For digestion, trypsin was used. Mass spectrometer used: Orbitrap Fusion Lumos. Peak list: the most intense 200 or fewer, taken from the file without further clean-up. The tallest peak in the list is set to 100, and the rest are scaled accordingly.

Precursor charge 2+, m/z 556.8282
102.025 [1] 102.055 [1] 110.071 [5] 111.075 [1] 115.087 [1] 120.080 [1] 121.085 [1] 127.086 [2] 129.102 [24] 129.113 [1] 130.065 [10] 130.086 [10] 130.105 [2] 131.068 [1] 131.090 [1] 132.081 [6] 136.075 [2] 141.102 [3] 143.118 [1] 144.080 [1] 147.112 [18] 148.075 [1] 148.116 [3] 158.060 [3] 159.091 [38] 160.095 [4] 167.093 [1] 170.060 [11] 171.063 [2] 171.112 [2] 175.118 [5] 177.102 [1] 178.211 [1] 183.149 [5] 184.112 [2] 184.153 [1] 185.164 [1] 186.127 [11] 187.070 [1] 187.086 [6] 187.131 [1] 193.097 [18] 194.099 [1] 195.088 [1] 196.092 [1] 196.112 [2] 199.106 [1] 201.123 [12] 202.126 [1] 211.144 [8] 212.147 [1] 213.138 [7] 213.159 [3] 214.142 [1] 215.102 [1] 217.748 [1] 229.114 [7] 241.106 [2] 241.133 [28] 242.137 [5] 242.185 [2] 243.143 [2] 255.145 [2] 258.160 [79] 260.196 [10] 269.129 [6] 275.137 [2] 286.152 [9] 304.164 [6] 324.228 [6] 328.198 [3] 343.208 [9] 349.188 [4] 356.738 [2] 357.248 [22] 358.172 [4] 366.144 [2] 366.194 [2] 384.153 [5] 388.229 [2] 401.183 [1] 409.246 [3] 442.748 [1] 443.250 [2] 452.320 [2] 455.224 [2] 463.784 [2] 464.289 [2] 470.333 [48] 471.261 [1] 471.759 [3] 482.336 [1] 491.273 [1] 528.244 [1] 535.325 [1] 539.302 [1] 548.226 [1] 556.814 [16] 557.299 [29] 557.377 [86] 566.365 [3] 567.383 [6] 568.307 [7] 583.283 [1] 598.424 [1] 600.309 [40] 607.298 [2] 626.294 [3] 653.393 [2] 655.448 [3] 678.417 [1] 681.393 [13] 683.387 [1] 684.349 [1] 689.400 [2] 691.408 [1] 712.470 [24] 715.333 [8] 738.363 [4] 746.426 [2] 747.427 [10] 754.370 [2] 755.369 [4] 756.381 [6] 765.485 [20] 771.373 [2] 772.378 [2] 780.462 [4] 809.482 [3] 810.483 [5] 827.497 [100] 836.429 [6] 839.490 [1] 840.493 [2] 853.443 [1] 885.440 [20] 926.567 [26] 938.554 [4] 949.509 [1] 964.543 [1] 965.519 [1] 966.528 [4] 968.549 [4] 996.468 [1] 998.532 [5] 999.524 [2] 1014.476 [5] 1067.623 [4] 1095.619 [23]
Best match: WVDGGKPLLK (99%)
Chemical formula: C53H85N13O13
Calculated monoisotopic mass: 1111.6390 Da
Error: +2.6 ppm
Explained intensity: 42%
Cleavages seen: 8 of 9
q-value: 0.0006
Order taken from the database: P7-L8
Identified fragments: y1 147.112, y2 260.196, y4 470.333, y5 598.424, y6 655.448, y7 712.470, y7++ 356.738, y8 827.497, y9 926.567, y9++ 463.784, b2 286.152, b3 401.183, b8 853.443, b9 966.528, y1-H2O 129.102, y1-NH3 130.086, y2-H2O 242.185, y4-H2O 452.320, y8-H2O 809.482, b6-NH3 626.294, b8-NH3 836.429, b9-NH3 949.509, a2 258.160, PL-CO internal 183.149, PL internal 211.144, VD internal 215.102, GGK internal 243.143, PLL internal 324.228, DGGK internal 358.172, imm(W) 159.091, y1-NH3 13C 131.090, y1 13C 148.116, imm(W) 13C 160.095, PL-CO internal 13C 184.153, PL internal 13C 212.147